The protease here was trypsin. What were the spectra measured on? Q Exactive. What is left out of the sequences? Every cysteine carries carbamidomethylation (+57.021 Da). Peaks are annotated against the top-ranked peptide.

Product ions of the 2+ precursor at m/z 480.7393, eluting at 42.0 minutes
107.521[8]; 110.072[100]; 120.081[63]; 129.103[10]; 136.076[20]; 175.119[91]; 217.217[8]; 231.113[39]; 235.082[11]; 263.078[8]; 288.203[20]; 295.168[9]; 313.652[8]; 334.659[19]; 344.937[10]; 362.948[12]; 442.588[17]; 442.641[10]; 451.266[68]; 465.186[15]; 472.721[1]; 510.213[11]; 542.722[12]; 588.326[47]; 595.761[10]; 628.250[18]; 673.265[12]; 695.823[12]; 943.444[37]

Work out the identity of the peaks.
- 175.119: y1 +R
- 288.203: y2 +I
- 451.266: y3 +Y
- 588.326: y4 +H
- 510.213: b4
- 231.113: a2
- 110.072: Imm-H
- 120.081: Imm-F
- 136.076: Imm-Y

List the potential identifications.
(pyro)-QFNHYIR (secure)

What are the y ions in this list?
y1, y2, y3 and y4.

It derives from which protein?
Uncharacterized protein (HMPREF9195_00920, A0AA87NTH5, Treponema medium), residues 577 to 583.

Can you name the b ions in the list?
b4.